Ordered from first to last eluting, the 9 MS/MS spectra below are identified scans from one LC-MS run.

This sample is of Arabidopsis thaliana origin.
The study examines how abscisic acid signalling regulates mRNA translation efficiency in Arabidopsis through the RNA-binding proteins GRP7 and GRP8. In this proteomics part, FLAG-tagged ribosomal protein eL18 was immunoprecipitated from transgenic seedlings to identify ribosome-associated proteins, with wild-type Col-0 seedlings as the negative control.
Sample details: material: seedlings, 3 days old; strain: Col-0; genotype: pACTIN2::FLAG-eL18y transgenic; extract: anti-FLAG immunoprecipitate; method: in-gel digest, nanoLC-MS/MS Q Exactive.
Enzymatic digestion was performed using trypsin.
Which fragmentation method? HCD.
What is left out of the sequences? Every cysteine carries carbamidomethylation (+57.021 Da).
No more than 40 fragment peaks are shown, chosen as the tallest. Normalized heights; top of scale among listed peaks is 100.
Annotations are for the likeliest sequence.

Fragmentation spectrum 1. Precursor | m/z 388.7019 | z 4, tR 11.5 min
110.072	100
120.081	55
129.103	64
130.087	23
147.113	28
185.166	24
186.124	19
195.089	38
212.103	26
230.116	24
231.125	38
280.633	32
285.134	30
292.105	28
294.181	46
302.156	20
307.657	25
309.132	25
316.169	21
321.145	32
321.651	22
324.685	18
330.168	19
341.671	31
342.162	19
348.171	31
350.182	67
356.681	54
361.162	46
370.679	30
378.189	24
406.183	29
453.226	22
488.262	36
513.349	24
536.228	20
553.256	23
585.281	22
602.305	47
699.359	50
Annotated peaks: y1 +K (147.113), y2 +F (294.181), y4 +GH (488.262), y5 +N (602.305), y6 +P (699.359), y6(2+) (350.182), b5(2+) (321.145), b6(2+) +V (370.679), y1-H2O (129.103), y1-NH3 (130.087), y5-NH3 (585.281), y6-NH3(2+) (341.671), internal-GH (195.089), internal-PN (212.103), internal-HF (285.134), internal-NGH (309.132), internal-PNGH (406.183), internal-PNGHF (553.256), immonium H (110.072), immonium F (120.081)
Putative peptide: M(+15.99)KHNNVIPNGHFK
Confidence: firm, 99%
Calculated monoisotopic mass: 1550.7776 Da
Share of listed intensity explained: 60%

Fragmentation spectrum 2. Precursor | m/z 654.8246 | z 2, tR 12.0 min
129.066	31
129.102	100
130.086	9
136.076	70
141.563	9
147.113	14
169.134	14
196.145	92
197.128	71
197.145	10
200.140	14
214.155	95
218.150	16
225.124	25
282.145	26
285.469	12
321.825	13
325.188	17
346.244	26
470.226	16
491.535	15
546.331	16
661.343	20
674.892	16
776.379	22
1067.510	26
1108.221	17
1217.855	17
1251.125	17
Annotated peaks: y1 +K (147.113), y2 +A (218.150), y3 +K (346.244), y5 +AE (546.331), y7 +DD (776.379), y8(2+) +Y (470.226), y10 +GA (1067.510), y1-H2O (129.102), y1-NH3 (130.086), y2-H2O (200.140), b2-NH3 (225.124), b3-NH3 (282.145), a2 (214.155), internal-GA (129.066), immonium Y (136.076)
Putative peptide: QIGAYDDAEKAK
Confidence: firm, 99%
Calculated monoisotopic mass: 1307.6357 Da
Share of listed intensity explained: 60%

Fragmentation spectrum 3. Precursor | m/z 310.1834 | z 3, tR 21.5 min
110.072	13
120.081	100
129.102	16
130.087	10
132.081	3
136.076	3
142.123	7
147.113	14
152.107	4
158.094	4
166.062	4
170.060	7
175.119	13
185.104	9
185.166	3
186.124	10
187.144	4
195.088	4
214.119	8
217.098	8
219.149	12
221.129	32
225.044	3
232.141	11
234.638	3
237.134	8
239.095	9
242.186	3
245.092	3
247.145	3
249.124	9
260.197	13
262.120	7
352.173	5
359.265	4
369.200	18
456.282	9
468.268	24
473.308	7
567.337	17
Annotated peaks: y1 +R (175.119), y2 +G (232.141), y3 +H (369.200), y3(2+) (185.104), y4 +V (468.268), y4(2+) (234.638), y5 +V (567.337), y1-NH3 (158.094), y3-NH3 (352.173), a2 (187.144), internal-HG (195.088), internal-FV-CO (219.149), internal-TF-CO (221.129), internal-VH (237.134), internal-FV (247.145), internal-TF (249.124), immonium H (110.072), immonium F (120.081)
Putative peptide: LTFVVHGR
Confidence: firm, 99%
Calculated monoisotopic mass: 927.5290 Da
Share of listed intensity explained: 65%
From protein: 12S seed storage protein CRB (CRB, P15456)
Residues: 89-96

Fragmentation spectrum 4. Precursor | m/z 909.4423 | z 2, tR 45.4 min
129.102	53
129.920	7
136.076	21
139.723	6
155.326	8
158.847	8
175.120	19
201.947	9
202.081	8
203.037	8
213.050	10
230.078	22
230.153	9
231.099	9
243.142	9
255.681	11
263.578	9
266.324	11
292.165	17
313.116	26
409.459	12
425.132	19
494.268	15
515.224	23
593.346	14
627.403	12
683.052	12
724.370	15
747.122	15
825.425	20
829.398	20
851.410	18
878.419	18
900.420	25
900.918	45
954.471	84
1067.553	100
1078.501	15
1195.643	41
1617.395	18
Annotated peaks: y1 +R (175.120), y4 +GVY (494.268), y5 +V (593.346), y6 +M (724.370), y7 +T (825.425), y8 +E (954.471), y9 +L (1067.553), y10 +K (1195.643), b2 +ND (230.078), b2-NH3 (213.050), b3-H2O (313.116), a2 (202.081), parent-H2O(2+) (900.420), parent-NH3(2+) (900.918), internal-TE (231.099), internal-YK (292.165), immonium Y (136.076)
Putative peptide: NDTEYKLETMVGVYR
Confidence: firm, 99%
Calculated monoisotopic mass: 1816.8665 Da
Share of listed intensity explained: 60%
From protein: Small ribosomal subunit protein eS7y (RPS7B, Q9M885)
Residues: 161-175

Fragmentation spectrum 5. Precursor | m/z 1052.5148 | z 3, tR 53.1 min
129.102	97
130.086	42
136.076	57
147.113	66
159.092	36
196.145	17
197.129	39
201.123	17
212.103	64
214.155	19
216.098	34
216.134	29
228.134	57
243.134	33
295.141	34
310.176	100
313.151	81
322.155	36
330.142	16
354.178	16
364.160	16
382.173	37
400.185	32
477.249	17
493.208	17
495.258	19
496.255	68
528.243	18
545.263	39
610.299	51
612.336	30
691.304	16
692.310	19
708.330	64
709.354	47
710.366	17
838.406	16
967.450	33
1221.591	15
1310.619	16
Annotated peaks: y1 +K (147.113), y2 +Y (310.176), y3 +W (496.255), y4 +N (610.299), y6 +EV (838.406), y7 +E (967.450), b2 +SK (216.134), b5 +SNQ (545.263), b6 +Y (708.330), y1-H2O (129.102), y1-NH3 (130.086), b4-NH3 (400.185), b5-NH3 (528.243), b6-NH3 (691.304), internal-SL (201.123), internal-PN (212.103), internal-NT (216.098), internal-VQ (228.134), internal-IE (243.134), internal-PNT-H2O (295.141), internal-PNT (313.151), internal-SNQ (330.142), internal-PNTSLV (612.336), immonium Y (136.076), immonium W (159.092)
Putative peptide: SKSNQYPNTSLVQIEGVNTQEEVNWYK
Confidence: good, 90%
Calculated monoisotopic mass: 3154.5207 Da
Share of listed intensity explained: 77%

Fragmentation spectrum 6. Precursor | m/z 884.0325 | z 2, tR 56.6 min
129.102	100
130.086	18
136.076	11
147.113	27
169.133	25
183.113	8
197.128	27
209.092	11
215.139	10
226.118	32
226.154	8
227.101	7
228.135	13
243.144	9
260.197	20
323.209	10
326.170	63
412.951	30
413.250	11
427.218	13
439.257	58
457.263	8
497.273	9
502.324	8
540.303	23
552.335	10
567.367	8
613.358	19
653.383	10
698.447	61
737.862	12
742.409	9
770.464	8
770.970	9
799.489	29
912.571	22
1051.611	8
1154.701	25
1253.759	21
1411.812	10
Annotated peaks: y1 +K (147.113), y2 +I (260.197), y4 +EL (502.324), y6 +PV (698.447), y7 +T (799.489), y8 +I (912.571), y10 +EI (1154.701), y11 +V (1253.759), y14(2+) +KGT (770.464), b2 +IN (228.135), b4 +KG (413.250), b6 +TV (613.358), b7 +E (742.409), y1-H2O (129.102), y1-NH3 (130.086), b5-NH3 (497.273), b10-H2O (1051.611), internal-PVE (326.170), internal-TPVE (427.218), internal-PVEL (439.257), internal-EIIT (457.263), internal-PVELI (552.335), y14(2+)+i (770.970)
Putative peptide: INKGTVEIITPVELIK
Confidence: firm, 99%
Calculated monoisotopic mass: 1766.0553 Da
Share of listed intensity explained: 70%

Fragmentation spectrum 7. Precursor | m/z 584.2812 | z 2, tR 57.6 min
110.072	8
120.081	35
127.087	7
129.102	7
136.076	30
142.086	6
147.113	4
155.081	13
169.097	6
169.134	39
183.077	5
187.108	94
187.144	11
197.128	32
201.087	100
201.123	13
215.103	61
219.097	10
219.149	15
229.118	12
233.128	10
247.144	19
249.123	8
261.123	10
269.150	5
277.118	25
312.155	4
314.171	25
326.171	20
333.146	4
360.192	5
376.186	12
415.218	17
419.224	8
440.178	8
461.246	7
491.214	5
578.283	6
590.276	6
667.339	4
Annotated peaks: y2 +EA (219.097), y4 +PV (415.218), y5 +Y (578.283), b2 +DV (215.103), b3 +V (314.171), b5 +FE (590.276), y2-H2O (201.087), a2 (187.108), internal-PV-CO (169.134), internal-PV (197.128), internal-VE-CO (201.123), internal-VF-CO (219.149), internal-VE (229.118), internal-YP-CO (233.128), internal-VF (247.144), internal-FE-CO (249.123), internal-YP (261.123), internal-FE (277.118), internal-PVE (326.171), internal-YPV (360.192), internal-VFE (376.186), internal-FEY (440.178), immonium F (120.081), immonium Y (136.076)
Putative peptide: DVVFEYPVEA
Confidence: firm, 99%
Calculated monoisotopic mass: 1166.5496 Da
Share of listed intensity explained: 86%

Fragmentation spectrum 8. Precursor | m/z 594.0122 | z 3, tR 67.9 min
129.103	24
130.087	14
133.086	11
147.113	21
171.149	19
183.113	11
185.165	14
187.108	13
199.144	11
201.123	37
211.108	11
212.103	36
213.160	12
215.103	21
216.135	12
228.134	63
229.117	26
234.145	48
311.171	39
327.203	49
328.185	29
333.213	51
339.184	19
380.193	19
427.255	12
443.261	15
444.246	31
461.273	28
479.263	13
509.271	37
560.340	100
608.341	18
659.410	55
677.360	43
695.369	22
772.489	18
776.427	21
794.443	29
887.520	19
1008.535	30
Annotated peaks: y1 +K (147.113), y2 +S (234.145), y3 +V (333.213), y4 +Q (461.273), y5 +V (560.340), y6 +V (659.410), y7 +L (772.489), y8 +D (887.520), b5 (509.271), b6 +V (608.341), b7 +S (695.369), b8 +V (794.443), b10 +VD (1008.535), y1-H2O (129.103), y1-NH3 (130.087), y2-H2O (216.135), y4-H2O (443.261), y4-NH3 (444.246), b7-H2O (677.360), b8-H2O (776.427), internal-VV-CO (171.149), internal-LV-CO (185.165), internal-VS (187.108), internal-VV (199.144), internal-DL-CO (201.123), internal-PN (212.103), internal-LV (213.160), internal-VD (215.103), internal-VQ (228.134), internal-DL (229.117), internal-PNV (311.171), internal-VVQ (327.203), internal-VDL (328.185), internal-VVDL (427.255)
Putative peptide: VPTPNVSVVDLVVQVSK
Confidence: good, 95%
Calculated monoisotopic mass: 1779.0142 Da
Share of listed intensity explained: 92%

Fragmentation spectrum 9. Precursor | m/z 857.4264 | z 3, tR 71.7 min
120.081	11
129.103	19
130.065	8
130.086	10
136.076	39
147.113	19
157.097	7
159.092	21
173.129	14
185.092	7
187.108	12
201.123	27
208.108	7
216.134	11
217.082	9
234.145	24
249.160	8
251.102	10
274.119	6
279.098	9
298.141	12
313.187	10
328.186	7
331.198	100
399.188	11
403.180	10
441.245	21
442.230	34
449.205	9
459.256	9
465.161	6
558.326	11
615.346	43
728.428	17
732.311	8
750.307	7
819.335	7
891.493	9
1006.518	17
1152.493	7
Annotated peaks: y1 +K (147.113), y2 +S (234.145), y3 +P (331.198), y4 +Q (459.256), y5 +V (558.326), y6 +G (615.346), y7 +I (728.428), y8 +Y (891.493), y9 +D (1006.518), b2 +WS (274.119), b6 (750.307), b10 (1152.493), y1-H2O (129.103), y1-NH3 (130.086), y2-H2O (216.134), y3-H2O (313.187), y3-H2O(2+) (157.097), y4-H2O (441.245), y4-NH3 (442.230), b3-H2O (403.180), b7-H2O (819.335), internal-VT-CO (173.129), internal-PS (185.092), internal-VS (187.108), internal-VT (201.123), internal-TD (217.082), internal-DY-CO (251.102), internal-DY (279.098), internal-LVD (328.186), internal-DYIG (449.205), internal-SFDD (465.161), immonium F (120.081), immonium Y (136.076), immonium W (159.092)
Putative peptide: WSFDDVSVTDISLVDYIGVQPSK
Confidence: firm, 99%
Calculated monoisotopic mass: 2569.2588 Da
Share of listed intensity explained: 91%
From protein: Small ribosomal subunit protein uS7z (RPS5A, Q9ZUT9)
Residues: 25-47